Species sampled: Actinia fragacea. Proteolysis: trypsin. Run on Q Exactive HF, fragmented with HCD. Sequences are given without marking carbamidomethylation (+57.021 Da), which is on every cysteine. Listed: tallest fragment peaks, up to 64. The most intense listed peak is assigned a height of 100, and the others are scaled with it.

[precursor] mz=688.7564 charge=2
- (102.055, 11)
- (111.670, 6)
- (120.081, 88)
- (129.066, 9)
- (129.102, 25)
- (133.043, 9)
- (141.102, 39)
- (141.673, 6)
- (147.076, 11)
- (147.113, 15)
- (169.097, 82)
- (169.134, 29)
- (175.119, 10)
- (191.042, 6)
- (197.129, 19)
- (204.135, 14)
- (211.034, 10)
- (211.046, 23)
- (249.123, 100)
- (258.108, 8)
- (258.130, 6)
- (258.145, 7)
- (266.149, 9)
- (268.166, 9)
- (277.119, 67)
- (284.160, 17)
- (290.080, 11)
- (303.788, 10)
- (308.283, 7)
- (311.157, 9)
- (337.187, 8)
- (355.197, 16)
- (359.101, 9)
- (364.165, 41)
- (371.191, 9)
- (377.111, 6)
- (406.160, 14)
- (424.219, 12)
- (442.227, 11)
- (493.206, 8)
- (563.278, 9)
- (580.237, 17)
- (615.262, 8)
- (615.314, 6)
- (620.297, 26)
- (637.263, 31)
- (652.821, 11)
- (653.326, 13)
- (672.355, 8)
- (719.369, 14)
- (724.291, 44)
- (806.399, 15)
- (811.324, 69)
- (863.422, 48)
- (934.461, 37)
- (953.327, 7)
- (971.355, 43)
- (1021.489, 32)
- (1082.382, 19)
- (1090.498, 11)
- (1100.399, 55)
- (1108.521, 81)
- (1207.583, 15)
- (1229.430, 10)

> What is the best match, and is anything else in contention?
FEECSSGSECGK
Match confidence: 0.99
Alternatives: -

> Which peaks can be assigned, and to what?
y1: 147.113
y2: 204.135
y3: 364.165
y4: 493.206
y5: 580.237
y6: 637.263
y7: 724.291
y8: 811.324
y9: 971.355
y10: 1100.399
y11: 1229.430
b2: 277.119
b3: 406.160
y1-H2O: 129.102
y10-H2O: 1082.382
a2: 249.123
internal EC: 290.080
internal ECS-H2O: 359.101
internal ECS: 377.111
immonium E: 102.055
immonium F: 120.081
immonium C(cam): 133.043

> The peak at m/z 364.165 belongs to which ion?
m/z 364.165 is identified as y3, representing the last 3 residues (CGK), charge 1+.

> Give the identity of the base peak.
m/z 249.123: a2, the first 2 residues (FE), charge 1+, minus CO.

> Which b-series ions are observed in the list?
b2 and b3.